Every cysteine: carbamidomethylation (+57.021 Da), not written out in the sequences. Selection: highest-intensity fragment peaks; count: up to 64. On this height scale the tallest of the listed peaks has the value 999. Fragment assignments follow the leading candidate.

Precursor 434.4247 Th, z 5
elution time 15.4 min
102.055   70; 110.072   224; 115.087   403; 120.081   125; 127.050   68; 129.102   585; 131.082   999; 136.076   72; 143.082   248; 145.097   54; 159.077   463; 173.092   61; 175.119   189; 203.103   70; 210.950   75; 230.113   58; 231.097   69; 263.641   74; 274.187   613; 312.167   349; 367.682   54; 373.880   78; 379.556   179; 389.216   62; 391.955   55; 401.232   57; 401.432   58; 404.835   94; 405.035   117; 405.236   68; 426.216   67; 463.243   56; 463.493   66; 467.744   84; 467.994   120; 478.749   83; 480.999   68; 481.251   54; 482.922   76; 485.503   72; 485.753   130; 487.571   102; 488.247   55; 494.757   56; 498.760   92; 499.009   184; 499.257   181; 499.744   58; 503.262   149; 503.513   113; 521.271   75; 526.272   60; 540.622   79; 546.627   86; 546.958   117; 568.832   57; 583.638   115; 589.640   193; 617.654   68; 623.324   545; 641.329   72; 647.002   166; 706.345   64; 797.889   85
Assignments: {"y(1)+": 175.119, "y(2)+": 274.187, "y(3)+": 389.216, "y(4)+": 526.272, "y(4)++": 263.641, "y(5)+": 623.324, "y(5)++": 312.167, "y(9)++": 568.832, "y(9)+++": 379.556, "y(13)+++": 546.627, "y(14)+++": 589.640, "y(16)+++": 647.002, "b(2)+": 159.077, "b(3)+": 230.113, "y(6)-H2O++": 367.682, "a(2)+": 131.082, "internal-AA-CO": 115.087, "internal-AA": 143.082, "internal-AT-CO": 145.097, "internal-AT": 173.092, "internal-TE-CO": 203.103, "internal-TE": 231.097, "imm(E)": 102.055, "imm(H)": 110.072, "y(13)+++ isotope": 546.958}
Putative peptide: SAAATEEEKDKKKEPHDVR (secure, 99%)
Modified residues: none
Molecular formula: C90H150N28O34
Share of listed intensity explained: 59%
Bond coverage: 10 of 18
From protein: ATP-dependent RNA helicase DHX29 (DHX29, Q7Z478)
Position in protein: 347-365
Protein's organism: Homo sapiens
Residues the ladder does not order: S1-A2, A4-T5, E7-D10, K11-E14

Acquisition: Organism(s): Homo sapiens. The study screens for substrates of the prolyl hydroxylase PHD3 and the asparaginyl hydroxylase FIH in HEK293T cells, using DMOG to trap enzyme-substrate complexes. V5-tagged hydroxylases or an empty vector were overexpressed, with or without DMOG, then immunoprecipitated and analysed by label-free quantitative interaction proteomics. Sample details: strain: HEK293T; medium: DMEM with 10% fetal calf serum and 2 mM glutamine; method: Q Exactive, HCD, label-free. Digestion protease: trypsin. Ion dissociation was performed by HCD.